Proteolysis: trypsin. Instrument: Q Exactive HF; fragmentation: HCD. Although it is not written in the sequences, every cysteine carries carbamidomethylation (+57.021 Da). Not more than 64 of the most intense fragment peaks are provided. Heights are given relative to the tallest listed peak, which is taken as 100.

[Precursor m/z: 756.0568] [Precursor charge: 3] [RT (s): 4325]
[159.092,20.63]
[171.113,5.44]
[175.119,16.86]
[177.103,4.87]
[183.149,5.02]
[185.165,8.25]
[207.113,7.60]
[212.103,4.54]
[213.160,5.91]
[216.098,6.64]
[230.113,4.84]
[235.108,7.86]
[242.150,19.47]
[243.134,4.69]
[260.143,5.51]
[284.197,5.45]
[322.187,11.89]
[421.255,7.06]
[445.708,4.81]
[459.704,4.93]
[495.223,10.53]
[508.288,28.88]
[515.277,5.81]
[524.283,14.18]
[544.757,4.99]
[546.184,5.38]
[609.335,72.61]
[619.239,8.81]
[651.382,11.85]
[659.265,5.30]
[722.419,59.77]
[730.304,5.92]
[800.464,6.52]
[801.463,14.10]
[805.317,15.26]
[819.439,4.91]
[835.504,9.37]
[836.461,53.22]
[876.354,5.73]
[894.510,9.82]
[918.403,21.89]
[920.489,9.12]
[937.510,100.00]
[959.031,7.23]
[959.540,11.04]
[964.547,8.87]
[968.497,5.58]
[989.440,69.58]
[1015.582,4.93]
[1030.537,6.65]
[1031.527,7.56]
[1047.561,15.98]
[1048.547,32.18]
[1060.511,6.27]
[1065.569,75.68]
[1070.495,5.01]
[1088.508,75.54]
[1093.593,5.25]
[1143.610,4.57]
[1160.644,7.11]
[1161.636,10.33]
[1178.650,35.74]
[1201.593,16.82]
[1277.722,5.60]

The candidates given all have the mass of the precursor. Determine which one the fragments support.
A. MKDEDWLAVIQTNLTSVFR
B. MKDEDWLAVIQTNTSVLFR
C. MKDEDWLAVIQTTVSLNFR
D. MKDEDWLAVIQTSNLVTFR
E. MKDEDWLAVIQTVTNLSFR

Candidate A. How many b and y ions does each candidate match? 21 for A, 18 for B, 17 for C, 17 for D and 17 for E.

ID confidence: 0.99
Assignments: 159.092: W immonium | 171.113: internal AV | 175.119: y1 | 185.165: internal VI-28 | 212.103: internal QT-18 | 213.160: internal VI | 216.098: internal TN | 230.113: internal QT | 242.150: internal IQ | 260.143: b2 | 284.197: internal LAV | 322.187: y2 | 421.255: y3 | 459.704: b7(2+) | 495.223: b8(2+) | 508.288: y4 | 524.283: y9-18(2+) | 544.757: b9(2+) | 546.184: internal DEDW | 609.335: y5 | 619.239: b5 | 722.419: y6 | 805.317: b6 | 819.439: y7-17 | 836.461: y7 | 918.403: b7 | 920.489: y8-17 | 937.510: y8 | 989.440: b8 | 1047.561: y9-18 | 1048.547: y9-17 | 1060.511: a9 | 1065.569: y9 | 1070.495: b9-18 | 1088.508: b9 | 1160.644: y10-18 | 1161.636: y10-17 | 1178.650: y10 | 1201.593: b10 | 1277.722: y11